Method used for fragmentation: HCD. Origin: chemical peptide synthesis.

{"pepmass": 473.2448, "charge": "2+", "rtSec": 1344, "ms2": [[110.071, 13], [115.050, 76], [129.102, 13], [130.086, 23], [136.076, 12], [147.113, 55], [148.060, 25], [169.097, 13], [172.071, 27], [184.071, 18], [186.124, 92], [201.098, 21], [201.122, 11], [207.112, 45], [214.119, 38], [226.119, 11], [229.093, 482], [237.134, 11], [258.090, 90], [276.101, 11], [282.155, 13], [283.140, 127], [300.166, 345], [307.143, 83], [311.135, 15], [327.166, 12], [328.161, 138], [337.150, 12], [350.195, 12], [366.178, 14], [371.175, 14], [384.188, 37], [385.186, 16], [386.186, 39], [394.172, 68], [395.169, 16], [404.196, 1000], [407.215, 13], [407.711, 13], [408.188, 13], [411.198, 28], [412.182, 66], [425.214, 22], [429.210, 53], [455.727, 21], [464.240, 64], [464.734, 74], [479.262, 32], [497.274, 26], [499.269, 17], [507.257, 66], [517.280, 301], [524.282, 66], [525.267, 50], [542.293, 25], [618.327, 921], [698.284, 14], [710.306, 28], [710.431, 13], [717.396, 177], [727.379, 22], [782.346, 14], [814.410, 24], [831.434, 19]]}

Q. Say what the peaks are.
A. 147.11: y1, 307.14: y2, 404.20: y3, 517.28: y4, 618.33: y5, 717.40: y6, 831.43: y7, 115.05: b2, 229.09: b3, 328.16: b4, 429.21: b5, 542.29: b6, 129.10: y1-H2O, 130.09: y1-NH3, 386.19: y3-H2O, 499.27: y4-H2O, 350.20: y6-H2O^2, 814.41: y7-NH3, 407.22: y7-H2O^2, 407.71: y7-NH3^2, 311.14: b4-NH3, 411.20: b5-H2O, 412.18: b5-NH3, 524.28: b6-H2O, 525.27: b6-NH3, 782.35: b8-NH3, 201.10: a3, 300.17: a4, 464.24: precursor-H2O^2, 464.73: precursor-NH3^2, 172.07: GN internal, 186.12: NV-CO internal, 201.12: VT internal, 214.12: NV internal, 258.09: PC[+57.0215] internal, 371.18: LPC[+57.0215] internal

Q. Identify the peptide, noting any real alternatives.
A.
- GGNVTLPC[+57.0215]K [99%]